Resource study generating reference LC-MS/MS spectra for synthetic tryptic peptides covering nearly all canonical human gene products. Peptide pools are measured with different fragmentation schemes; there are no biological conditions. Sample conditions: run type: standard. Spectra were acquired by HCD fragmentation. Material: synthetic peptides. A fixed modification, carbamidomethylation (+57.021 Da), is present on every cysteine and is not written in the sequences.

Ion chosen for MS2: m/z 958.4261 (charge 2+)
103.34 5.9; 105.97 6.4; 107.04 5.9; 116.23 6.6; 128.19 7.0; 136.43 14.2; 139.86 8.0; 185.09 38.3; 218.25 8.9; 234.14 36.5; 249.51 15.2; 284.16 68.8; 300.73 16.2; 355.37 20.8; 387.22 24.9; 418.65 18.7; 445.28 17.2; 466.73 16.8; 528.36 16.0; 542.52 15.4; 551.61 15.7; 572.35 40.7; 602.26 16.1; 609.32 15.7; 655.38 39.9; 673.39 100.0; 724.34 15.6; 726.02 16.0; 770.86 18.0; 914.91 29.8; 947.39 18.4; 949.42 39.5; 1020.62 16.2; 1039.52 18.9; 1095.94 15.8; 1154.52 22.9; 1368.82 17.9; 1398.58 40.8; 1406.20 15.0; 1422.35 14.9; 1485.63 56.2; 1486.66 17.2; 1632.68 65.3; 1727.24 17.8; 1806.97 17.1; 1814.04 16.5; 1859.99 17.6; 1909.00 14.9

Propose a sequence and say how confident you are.
SPVFSDEDSDLDFDISK, 99%

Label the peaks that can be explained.
b2 (185.09), y2 (234.14), b3 (284.16), y5 (609.32), y6 (724.34), y16++ (914.91), prec-H2O++ (949.42), y10 (1154.52), y12 (1398.58), y13 (1485.63), y14 (1632.68)

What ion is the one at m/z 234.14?
The peak at m/z 234.14 comes from y2, that is, the last 2 residues (SK), charge 1+.

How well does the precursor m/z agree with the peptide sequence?
Error +0.3 ppm vs. calculated m/z 958.4258.

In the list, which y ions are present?
y2, y5, y6, y10, y12, y13, y14 and y16.

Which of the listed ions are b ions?
b2 and b3.